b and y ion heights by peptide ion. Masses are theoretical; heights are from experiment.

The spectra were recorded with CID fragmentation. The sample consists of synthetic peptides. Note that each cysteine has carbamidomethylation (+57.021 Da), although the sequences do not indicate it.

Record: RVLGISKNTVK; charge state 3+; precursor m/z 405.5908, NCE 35
(128.592 180) b2++
(147.113 260) y1
(246.181 40) y2
(256.177 110) b2
(270.187 20) b5++
(295.187 60) y5++
(313.703 40) b6++
(338.703 519) y6++
(347.229 90) y3
(369.261 220) b3
(377.750 40) b7++
(395.245 70) y7++
(423.756 30) y8++
(426.282 989) b4
(434.772 140) b8++
(461.272 370) y4
(480.298 50) y9++
(485.296 240) b9++
(529.832 190) y10++
(534.830 310) b10++
(539.366 999) b5
(589.367 190) y5
(626.398 330) b6
(676.399 470) y6
(754.493 110) b7
(846.504 20) y8
(868.536 40) b8

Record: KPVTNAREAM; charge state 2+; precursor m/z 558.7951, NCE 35
(226.155 108) b2
(325.223 81) b3
(384.230 27) b7++
(426.271 54) b4
(448.751 108) b8++
(484.270 432) b9++
(494.748 972) y9++
(506.239 81) y4
(577.276 135) y5
(691.319 162) y6
(792.367 729) y7
(891.435 432) y8
(988.488 999) y9

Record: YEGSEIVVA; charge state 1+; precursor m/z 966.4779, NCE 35
(350.135 20) b3
(530.318 20) y5
(566.209 30) b5
(679.293 160) b6
(778.362 639) b7
(803.415 10) y8
(877.430 999) b8

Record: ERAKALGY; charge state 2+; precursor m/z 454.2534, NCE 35
(182.081 270) y1
(239.103 410) y2
(243.145 10) b4++
(286.151 70) b2
(335.206 190) b6++
(352.187 70) y3
(357.188 30) b3
(363.716 240) b7++
(389.732 999) y7++
(423.224 90) y4
(485.283 250) b4
(551.319 30) y5
(556.320 210) b5
(622.356 80) y6
(669.404 549) b6
(726.426 150) b7